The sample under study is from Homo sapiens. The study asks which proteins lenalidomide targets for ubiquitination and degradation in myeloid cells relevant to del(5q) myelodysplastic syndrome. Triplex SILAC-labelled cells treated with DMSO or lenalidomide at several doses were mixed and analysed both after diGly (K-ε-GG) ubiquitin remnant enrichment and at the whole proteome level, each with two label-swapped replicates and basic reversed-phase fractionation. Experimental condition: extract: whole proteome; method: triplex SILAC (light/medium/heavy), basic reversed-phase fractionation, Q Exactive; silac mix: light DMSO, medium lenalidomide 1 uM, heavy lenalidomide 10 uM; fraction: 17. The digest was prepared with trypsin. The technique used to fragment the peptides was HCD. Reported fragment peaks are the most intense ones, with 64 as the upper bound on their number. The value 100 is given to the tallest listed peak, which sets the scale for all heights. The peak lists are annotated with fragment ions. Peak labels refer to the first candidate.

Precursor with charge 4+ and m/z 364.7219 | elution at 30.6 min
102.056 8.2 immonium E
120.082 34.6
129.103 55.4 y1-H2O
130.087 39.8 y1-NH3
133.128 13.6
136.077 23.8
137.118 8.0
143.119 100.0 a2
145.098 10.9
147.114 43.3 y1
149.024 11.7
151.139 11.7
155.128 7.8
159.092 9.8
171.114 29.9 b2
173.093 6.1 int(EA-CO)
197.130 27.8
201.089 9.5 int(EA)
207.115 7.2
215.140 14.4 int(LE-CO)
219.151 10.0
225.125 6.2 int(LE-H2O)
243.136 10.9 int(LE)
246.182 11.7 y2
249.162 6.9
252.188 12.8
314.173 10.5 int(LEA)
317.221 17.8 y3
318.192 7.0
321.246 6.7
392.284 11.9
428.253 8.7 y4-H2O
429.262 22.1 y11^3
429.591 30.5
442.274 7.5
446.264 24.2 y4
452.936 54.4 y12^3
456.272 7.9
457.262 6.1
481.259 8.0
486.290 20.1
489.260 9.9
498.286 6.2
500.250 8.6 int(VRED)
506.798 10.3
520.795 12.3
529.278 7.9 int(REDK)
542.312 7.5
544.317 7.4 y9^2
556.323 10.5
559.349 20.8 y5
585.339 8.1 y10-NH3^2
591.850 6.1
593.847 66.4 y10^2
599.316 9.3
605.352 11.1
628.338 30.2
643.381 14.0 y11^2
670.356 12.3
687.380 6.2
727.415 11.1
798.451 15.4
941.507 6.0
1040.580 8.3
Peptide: VAVVREDKLEAVK - confident, 99%
Modified residues: none
Chemical formula: C64H114N18O20
From protein: DNA polymerase delta subunit 3 (POLD3, Q15054)
Taxon: Homo sapiens